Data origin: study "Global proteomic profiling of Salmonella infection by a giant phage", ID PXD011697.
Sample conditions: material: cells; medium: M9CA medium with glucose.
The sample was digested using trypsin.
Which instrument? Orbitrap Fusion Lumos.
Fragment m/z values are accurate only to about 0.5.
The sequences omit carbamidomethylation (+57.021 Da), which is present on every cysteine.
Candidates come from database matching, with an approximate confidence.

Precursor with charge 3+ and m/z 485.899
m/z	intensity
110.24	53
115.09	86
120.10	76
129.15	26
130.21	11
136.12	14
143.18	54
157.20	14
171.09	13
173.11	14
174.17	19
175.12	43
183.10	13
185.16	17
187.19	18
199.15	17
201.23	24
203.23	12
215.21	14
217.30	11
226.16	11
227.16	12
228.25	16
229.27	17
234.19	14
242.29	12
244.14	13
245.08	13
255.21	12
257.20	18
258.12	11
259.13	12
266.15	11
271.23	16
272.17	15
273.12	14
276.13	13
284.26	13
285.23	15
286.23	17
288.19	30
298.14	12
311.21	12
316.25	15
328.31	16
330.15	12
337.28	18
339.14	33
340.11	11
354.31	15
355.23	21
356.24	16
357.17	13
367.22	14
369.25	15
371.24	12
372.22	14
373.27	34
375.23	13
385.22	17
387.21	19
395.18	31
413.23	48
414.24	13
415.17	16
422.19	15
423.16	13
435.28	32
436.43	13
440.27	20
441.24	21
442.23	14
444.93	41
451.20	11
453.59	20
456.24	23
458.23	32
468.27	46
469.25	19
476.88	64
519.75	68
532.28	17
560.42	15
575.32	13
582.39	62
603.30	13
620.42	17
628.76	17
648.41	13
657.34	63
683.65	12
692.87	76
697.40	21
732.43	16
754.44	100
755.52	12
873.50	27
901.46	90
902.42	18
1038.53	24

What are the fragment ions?
110.24 [Imm-H], 115.09 [a2], 120.10 [Imm-F], 143.18 [b2], 175.12 [y1], 271.23 [y2-NH3], 288.19 [y2], 435.28 [y3], 451.20 [y7^2], 519.75 [y8^2], 582.39 [y4], 628.76 [y9^2], 657.34 [y10^2], 692.87 [y11^2], 697.40 [y5], 754.44 [y6], 755.52 [y6 isotope], 901.46 [y7], 902.42 [y7 isotope], 1038.53 [y8]

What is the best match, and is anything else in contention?
AAGW[Dioxidation]HFGDFFLR
Match probability: 0.90

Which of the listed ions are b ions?
b2.

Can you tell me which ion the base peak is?
The identity of the m/z 754.44 peak is y6: the last 6 residues (GDFFLR), charge 1+.

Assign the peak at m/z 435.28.
m/z 435.28 corresponds to y3, i.e. the last 3 residues (FLR), charge 1+.

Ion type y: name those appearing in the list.
y1, y2, y3, y4, y5, y6, y7, y8, y9, y10 and y11.